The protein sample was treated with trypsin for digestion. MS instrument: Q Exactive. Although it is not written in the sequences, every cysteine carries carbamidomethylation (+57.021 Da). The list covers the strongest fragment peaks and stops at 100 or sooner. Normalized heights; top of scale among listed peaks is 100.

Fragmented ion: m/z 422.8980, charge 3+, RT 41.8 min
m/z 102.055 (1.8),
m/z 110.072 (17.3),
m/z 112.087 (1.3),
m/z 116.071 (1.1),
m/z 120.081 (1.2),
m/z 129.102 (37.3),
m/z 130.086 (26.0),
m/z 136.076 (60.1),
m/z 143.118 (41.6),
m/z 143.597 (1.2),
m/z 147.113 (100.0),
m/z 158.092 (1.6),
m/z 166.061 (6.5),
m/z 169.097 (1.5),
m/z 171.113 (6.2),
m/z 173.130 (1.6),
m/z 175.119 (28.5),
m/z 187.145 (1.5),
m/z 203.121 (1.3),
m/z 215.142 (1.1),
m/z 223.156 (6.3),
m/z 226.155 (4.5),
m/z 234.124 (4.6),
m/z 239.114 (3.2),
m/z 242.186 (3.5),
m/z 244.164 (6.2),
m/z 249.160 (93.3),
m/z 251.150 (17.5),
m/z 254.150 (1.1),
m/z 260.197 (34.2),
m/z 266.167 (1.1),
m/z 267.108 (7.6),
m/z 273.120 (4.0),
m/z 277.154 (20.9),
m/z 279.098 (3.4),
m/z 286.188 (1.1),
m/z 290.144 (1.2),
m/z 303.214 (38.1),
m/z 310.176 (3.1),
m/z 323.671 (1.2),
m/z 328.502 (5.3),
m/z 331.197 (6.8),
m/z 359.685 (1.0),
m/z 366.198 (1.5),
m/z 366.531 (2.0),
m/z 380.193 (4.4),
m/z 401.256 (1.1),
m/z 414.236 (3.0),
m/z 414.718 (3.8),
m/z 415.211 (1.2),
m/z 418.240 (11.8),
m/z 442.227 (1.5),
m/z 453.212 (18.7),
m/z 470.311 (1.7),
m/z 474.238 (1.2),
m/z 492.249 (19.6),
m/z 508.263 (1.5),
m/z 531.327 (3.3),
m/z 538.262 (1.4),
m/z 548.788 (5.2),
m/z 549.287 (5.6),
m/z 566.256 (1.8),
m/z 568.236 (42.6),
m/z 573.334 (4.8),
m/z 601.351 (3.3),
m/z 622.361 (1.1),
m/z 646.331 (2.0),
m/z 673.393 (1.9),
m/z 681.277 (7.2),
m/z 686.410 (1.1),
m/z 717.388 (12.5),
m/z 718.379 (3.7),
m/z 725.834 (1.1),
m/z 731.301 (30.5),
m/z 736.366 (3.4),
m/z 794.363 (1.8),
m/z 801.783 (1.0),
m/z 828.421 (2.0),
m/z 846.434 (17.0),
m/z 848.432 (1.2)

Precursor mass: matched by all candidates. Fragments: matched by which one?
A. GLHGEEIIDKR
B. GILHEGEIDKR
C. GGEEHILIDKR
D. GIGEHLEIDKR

B, which is GILHEGEIDKR. Totals of matched b and y ions: 8 for A, 11 for B, 6 for C and 8 for D.

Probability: 99%
Marked peaks:
m/z 102.055: immonium E
m/z 110.072: immonium H
m/z 112.087: immonium R-NH3
m/z 143.118: a2
m/z 143.597: y2-NH3++
m/z 158.092: y1-NH3
m/z 171.113: b2
m/z 175.119: y1
m/z 266.167: y4++
m/z 286.188: y2-NH3
m/z 303.214: y2
m/z 328.502: y8+++
m/z 366.198: y9+++
m/z 366.531: y9+++ iso1
m/z 380.193: int(LHE)
m/z 414.718: y7-H2O++
m/z 415.211: y7-NH3++
m/z 418.240: y3
m/z 492.249: y8++
m/z 531.327: y4
m/z 548.788: y9++
m/z 549.287: y9++ iso1
m/z 717.388: y6
m/z 736.366: b7
m/z 828.421: y7-H2O
m/z 846.434: y7